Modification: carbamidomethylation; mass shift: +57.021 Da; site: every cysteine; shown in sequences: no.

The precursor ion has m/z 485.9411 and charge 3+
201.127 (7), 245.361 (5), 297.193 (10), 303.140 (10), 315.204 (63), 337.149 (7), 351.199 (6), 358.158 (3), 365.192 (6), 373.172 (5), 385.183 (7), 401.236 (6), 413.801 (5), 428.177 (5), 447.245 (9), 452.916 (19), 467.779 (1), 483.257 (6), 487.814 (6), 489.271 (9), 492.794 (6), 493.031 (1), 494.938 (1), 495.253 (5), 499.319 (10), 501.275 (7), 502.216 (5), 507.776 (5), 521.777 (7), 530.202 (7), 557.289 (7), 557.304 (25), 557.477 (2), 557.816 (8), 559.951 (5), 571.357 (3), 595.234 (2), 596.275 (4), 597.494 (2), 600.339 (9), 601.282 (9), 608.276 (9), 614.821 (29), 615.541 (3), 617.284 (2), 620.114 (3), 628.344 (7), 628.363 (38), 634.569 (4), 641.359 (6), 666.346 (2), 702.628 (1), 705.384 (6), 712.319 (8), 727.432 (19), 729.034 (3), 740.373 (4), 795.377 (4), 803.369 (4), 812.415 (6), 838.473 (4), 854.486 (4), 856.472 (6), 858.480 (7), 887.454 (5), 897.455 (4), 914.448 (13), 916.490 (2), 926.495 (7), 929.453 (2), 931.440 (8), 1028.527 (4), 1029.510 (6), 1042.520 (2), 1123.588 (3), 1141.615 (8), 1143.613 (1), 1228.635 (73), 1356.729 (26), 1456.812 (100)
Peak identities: y(3)+ +PAK at 315.20; y(5)+ +AI at 499.32; y(6)+ +E at 628.36; y(7)+ +V at 727.43; y(8)+ +E at 856.47; y(9)++ +K at 492.79; y(10)++ +E at 557.30; y(11)+ +D at 1228.64; y(11)++ at 614.82; y(12)+ +K at 1356.73; y(12)+++ at 452.92; b(5)+ at 600.34; b(6)++ +E at 365.19; b(9)+ +VEA at 1028.53; b(10)+ +I at 1141.62; y(2)-NH3+ at 201.13; y(3)-H2O+ at 297.19; y(8)-H2O+ at 838.47; b(10)-H2O+ at 1123.59; internal-EVE at 358.16; internal-KDE at 373.17; internal-DEKE at 502.22
Best match: VKDEKEVEAIPAK
Confidence: 99%
PTMs: none
Elemental formula: C64H110N16O22
Error: +2.3 ppm
Intensity explained: 49%
Backbone bonds with an ion: 10 of 12
Measured neutral mass: 1454.801 Da

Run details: Species sampled: Arabidopsis thaliana. Sample details: material: flower buds; genotype: pPCNA1-PCNA1-TagRFP expressing; treatment: pull-down with RFP-Trap; extract: formaldehyde cross-linked RFP-Trap immunoprecipitate. The digestion used trypsin. Spectra were acquired on timsTOF Pro 2.